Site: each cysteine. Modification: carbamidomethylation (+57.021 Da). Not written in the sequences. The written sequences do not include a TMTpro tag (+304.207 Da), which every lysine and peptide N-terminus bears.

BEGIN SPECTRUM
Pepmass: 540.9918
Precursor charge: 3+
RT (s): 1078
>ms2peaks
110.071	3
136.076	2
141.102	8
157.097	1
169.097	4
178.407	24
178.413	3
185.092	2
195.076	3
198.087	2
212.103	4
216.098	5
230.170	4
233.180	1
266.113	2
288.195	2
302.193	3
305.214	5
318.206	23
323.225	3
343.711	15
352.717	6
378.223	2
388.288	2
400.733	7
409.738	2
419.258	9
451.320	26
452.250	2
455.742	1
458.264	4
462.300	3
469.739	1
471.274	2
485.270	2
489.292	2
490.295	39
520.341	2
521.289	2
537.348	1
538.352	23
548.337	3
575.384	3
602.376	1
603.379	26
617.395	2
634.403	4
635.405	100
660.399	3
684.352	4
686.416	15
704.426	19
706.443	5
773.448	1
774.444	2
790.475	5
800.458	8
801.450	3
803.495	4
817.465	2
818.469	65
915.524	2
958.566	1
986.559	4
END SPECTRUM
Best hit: NALTNPAPSK (high)
Share of listed intensity explained: 77%; Bond coverage: 9 of 9; Protein match: Mitochondrial antiviral-signaling protein (MAVS, Q7Z434); Residues: 339-348; Species: Homo sapiens; Precursor neutral mass: 1619.954 Da; Termini: one end was not made by the enzyme; Order taken from the database: none
Ion assignments: 141.102 int. PA-CO, 157.097 int. PS-CO, 169.097 int. PA, 185.092 int. PS, 198.087 int. TN-H2O, 212.103 int. NP, 216.098 int. TN, 305.214 tag ion, 318.206 y3²⁺, 419.258 b1, 451.320 y1, 462.300 a2, 490.295 b2, 520.341 y2-H2O, 538.352 y2, 575.384 a3, 603.379 b3, 617.395 y3-H2O, 635.405 y3, 686.416 b4-H2O, 704.426 b4, 706.443 y4, 790.475 a5, 800.458 b5-H2O, 801.450 b5-NH3, 803.495 y5, 818.469 b5, 915.524 b6, 958.566 a7, 986.559 b7

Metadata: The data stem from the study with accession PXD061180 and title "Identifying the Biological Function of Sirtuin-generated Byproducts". Organism(s): Homo sapiens. Recorded for this sample: strain: HCT116; material: cell lysate; extract: soluble fraction after 48-58 °C heat gradient; multiplexed treatments: water control, O-acetyl-ADP-ribose, ADP-ribose, nicotinamide, NAD, AMP (1 mM each). The protease used was trypsin. Spectra were acquired by HCD fragmentation; the instrument was Orbitrap Fusion Lumos.